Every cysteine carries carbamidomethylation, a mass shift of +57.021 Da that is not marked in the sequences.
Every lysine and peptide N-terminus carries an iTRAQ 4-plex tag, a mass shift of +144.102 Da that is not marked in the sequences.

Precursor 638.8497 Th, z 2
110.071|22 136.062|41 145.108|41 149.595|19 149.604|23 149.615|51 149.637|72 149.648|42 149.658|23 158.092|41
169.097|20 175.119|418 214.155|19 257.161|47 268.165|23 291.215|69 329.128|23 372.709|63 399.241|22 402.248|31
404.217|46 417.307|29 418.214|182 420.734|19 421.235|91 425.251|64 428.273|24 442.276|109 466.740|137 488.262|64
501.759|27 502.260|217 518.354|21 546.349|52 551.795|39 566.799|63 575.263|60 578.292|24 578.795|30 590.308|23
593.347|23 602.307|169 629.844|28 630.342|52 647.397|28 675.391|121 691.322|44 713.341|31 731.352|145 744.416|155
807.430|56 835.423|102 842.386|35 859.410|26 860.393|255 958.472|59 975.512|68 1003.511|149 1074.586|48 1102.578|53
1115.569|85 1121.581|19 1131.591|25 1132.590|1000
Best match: KEECPAVR
Certainty: almost certain
PTMs: only the fixed ones; Molecular formula: C48[13C]6H93N15[15N]2O16S; Precursor error: -0.0 ppm; Intensity explained: 54%; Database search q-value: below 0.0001; Taxon: Mus musculus; Neutral mass: 1275.685 Da
Fragment annotation:
110.071|22[?] 136.062|41[?] 145.108|41[tag ion] 149.595|19[?] 149.604|23[?] 149.615|51[?] 149.637|72[?] 149.648|42[?] 149.658|23[?] 158.092|41[y1-NH3]
169.097|20[internal PA] 175.119|418[y1] 214.155|19[?] 257.161|47[y2-NH3] 268.165|23[internal PAV] 291.215|69[?] 329.128|23[internal CPA] 372.709|63[?] 399.241|22[?] 402.248|31[?]
404.217|46[?] 417.307|29[b1] 418.214|182[b4 2+] 420.734|19[?] 421.235|91[?] 425.251|64[y4-NH3] 428.273|24[?] 442.276|109[y4] 466.740|137[b5 2+] 488.262|64[?]
501.759|27[?] 502.260|217[b6 2+] 518.354|21[a2] 546.349|52[b2] 551.795|39[b7 2+] 566.799|63[?] 575.263|60[?] 578.292|24[?] 578.795|30[?] 590.308|23[?]
593.347|23[?] 602.307|169[y5] 629.844|28[p-H2O 2+] 630.342|52[p-NH3 2+] 647.397|28[a3] 675.391|121[b3] 691.322|44[?] 713.341|31[y6-H2O] 731.352|145[y6] 744.416|155[?]
807.430|56[a4] 835.423|102[b4] 842.386|35[y7-H2O] 859.410|26[?] 860.393|255[y7] 958.472|59[?] 975.512|68[a6] 1003.511|149[b6] 1074.586|48[a7] 1102.578|53[b7]
1115.569|85[?] 1121.581|19[?] 1131.591|25[?] 1132.590|1000[?]

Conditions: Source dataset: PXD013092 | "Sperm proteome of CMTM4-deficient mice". In terms of species, the sample is from Mus musculus. Conditions of this sample: material: sperm; itraq mix: Cmtm4 knockout and wild type. Cleavage enzyme: trypsin. The spectra were recorded on Q Exactive.